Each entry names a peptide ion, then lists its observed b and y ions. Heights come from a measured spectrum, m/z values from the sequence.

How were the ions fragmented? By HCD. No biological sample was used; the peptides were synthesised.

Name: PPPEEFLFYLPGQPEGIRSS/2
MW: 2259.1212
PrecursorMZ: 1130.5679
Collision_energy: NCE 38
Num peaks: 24
195.113 15 b2
349.183 3 y3
421.208 11 b4
462.267 2 y4
519.289 25 y5
550.251 11 b5
648.331 3 y6
697.319 3 b6
745.384 22 y7
782.412 8 y14^2+
810.403 4 b7
873.442 3 y8
930.464 8 y9
957.472 4 b8
1027.517 100 y10
1082.042 18 y19^2+
1120.535 3 b9
1140.601 31 y11
1303.664 34 y12
1450.733 36 y13
1563.817 16 y14
1710.885 8 y15
1839.928 3 y16
1968.970 2 y17

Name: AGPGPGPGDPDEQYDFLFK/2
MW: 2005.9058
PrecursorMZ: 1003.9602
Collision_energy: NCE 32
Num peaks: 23
147.113 19 y1
226.119 7 b3
283.140 16 b4
294.181 42 y2
380.193 9 b5
407.265 13 y3
437.214 11 b6
554.334 23 y4
669.361 13 y5
706.315 16 b9
785.857 24 y13^2+
832.424 10 y6
862.894 45 y15^2+
891.404 9 y16^2+
939.931 59 y17^2+
960.483 5 y7
968.442 7 y18^2+
1047.438 7 b12
1089.525 7 y8
1301.605 100 y10
1416.632 7 y11
1570.706 26 y13
1724.780 7 y15

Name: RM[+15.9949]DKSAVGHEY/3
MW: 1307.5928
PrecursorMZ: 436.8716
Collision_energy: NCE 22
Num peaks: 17
182.081 37 y1
274.136 8 b4^2+
302.640 4 y5^2+
311.124 7 y2
317.652 13 b5^2+
353.171 17 b6^2+
381.674 7 y7^2+
402.705 8 b7^2+
419.171 13 b3
445.722 17 y8^2+
499.745 100 b9^2+
505.204 20 y4
547.266 33 b4
564.267 39 b10^2+
604.273 36 y5
675.310 20 y6
762.342 17 y7

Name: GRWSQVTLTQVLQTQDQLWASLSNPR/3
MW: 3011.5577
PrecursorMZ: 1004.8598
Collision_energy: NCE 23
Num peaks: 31
175.119 11 y1
272.172 89 y2
386.215 39 y3
473.247 50 y4
579.307 11 b10^2+
586.331 28 y5
628.841 28 b11^2+
673.363 78 y6
714.368 22 b6
744.400 89 y7
749.412 6 b13^2+
799.936 11 b14^2+
815.416 11 b7
921.479 6 b16^2+
928.500 33 b8
930.479 100 y8
985.508 17 b17^2+
1029.548 11 b9
1042.050 17 b18^2+
1043.040 22 y18^2+
1043.563 33 y9
1135.090 6 b19^2+
1157.606 17 b10
1170.608 6 b20^2+
1171.622 33 y10
1256.675 22 b11
1286.649 28 y11
1369.759 17 b12
1414.707 17 y12
1515.755 22 y13
1643.814 11 y14